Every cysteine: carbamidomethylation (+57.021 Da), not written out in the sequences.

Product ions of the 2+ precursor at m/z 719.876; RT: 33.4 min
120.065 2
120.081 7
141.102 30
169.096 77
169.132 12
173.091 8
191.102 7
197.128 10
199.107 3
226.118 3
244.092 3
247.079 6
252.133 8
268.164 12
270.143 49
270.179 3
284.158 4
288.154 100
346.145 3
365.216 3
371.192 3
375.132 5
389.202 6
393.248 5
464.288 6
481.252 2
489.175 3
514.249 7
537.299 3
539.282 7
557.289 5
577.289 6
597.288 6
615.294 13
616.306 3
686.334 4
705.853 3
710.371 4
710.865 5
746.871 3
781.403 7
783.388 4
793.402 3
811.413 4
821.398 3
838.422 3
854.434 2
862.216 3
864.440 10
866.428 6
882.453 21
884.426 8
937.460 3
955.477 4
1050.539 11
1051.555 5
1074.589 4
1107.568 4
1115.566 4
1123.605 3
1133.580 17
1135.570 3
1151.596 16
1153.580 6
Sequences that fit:
1. APVPVSTETPATPAT | firm, 99%
PTMs: none | Monoisotopic mass: 1437.7351 Da | Share of listed intensity explained: 77% | Protein: Eukaryotic translation initiation factor 4E-2 (ife-2, Q21693) | Protein positions: 214-228 | Order taken from the database: A1-P2, S6-E8, P10-A11
Peak annotations: 120.065 (y1), 141.102 (a2), 169.096 (b2), 169.132 (internal PV-28), 173.091 (y2-18), 191.102 (y2), 197.128 (internal PV), 199.107 (internal TP), 268.164 (b3), 270.143 (y3-18), 284.158 (internal PVS), 288.154 (y3), 365.216 (b4), 371.192 (y4-18), 389.202 (y4), 393.248 (internal PVPV), 464.288 (b5), 514.249 (internal PVSTE), 539.282 (y6-18), 557.289 (y6), 615.294 (internal PVSTET), 710.865 (p-18^2), 781.403 (b8), 864.440 (b9-18), 882.453 (b9), 1050.539 (b11), 1133.580 (b12-18), 1151.596 (b12), 1153.580 (y12-18)

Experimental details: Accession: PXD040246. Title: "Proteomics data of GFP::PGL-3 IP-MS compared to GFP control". The biological source of the sample is Caenorhabditis elegans. Conditions of this sample: material: embryos; treatment: heat stress (26 °C); extract: GFP-Trap immunoprecipitation. Digestion of the proteins employed trypsin. Setup: Orbitrap Exploris 480, HCD.